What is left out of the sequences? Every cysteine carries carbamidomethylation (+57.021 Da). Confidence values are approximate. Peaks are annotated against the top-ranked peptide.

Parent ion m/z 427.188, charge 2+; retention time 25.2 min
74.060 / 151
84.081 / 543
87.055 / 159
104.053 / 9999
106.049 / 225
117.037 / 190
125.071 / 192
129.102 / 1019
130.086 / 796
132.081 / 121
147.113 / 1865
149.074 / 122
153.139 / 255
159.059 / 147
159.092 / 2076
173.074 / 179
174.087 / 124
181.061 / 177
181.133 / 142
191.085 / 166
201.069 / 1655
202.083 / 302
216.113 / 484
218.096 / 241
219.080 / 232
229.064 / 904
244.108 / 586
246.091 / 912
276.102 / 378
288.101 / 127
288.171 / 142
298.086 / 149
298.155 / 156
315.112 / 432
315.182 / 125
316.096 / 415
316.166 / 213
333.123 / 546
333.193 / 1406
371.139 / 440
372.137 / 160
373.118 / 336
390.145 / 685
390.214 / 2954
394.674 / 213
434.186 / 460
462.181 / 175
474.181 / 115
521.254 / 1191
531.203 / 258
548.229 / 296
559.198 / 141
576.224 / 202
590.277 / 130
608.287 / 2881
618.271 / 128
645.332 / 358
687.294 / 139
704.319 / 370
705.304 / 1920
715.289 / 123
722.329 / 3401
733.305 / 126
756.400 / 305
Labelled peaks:
84.081: Imm-K-NH3
87.055: Imm-N
104.053: Imm-M
129.102: y_1-H2O+
130.086: y_1-NH3+
147.113: y_1+
159.092: Imm-W
174.087: NS-CO internal
191.085: SM-CO internal
201.069: SM-H2O internal
202.083: NS internal
216.113: GW-CO internal
218.096: a_2+
219.080: SM internal
229.064: b_2-NH3+
244.108: GW internal
246.091: b_2+
276.102: SMG internal
315.112: b_3-H2O+
315.182: y_2-H2O+
316.096: b_3-NH3+
316.166: y_2-NH3+
333.123: b_3+
333.193: y_2+
390.145: NSMG internal
390.214: y_3+
462.181: SMGW internal
521.254: y_4+
590.277: y_5-H2O+
608.287: y_5+
704.319: y_6-H2O+
705.304: y_6-NH3+
722.329: y_6+
Ranking:
#1 MNSMGWK, very high, 99%
PTMs: none
Molecular formula: C36H56N10O10S2
Calculated mass: 852.3622 Da
Observed mass: 852.361 Da
Residues the ladder does not order: none

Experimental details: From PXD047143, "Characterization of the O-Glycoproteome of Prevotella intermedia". The sample was sourced from Prevotella intermedia ATCC 25611 = DSM 20706. Conditions of this sample: strain: ATCC 25611. For digestion, trypsin was used. Analysis was carried out on Orbitrap Fusion Lumos.